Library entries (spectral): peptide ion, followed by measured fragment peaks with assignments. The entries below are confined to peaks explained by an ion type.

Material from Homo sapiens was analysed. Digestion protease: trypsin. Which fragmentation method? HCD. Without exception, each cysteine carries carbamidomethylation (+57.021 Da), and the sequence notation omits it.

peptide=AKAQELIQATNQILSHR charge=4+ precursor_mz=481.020
BEGIN PEAKS
101.072 | 36 (imm Q)
102.056 | 14 (imm E)
110.072 | 27 (imm H)
175.119 | 74 (y(1))
200.139 | 13 (b(2))
329.147 | 15 (int. AQE)
399.208 | 68 (y(3))
512.294 | 100 (y(4))
528.279 | 37 (b(5))
575.311 | 29 (y(10)-H2O++)
575.808 | 37 (b(11)-H2O++)
624.338 | 18 (b(6)-NH3)
625.381 | 45 (y(5))
641.360 | 53 (b(6))
736.415 | 15 (y(6)-NH3)
753.434 | 23 (y(6))
867.481 | 22 (y(7))
968.526 | 19 (y(8))
1039.557 | 16 (y(9))
END PEAKS
Reliability: 0.98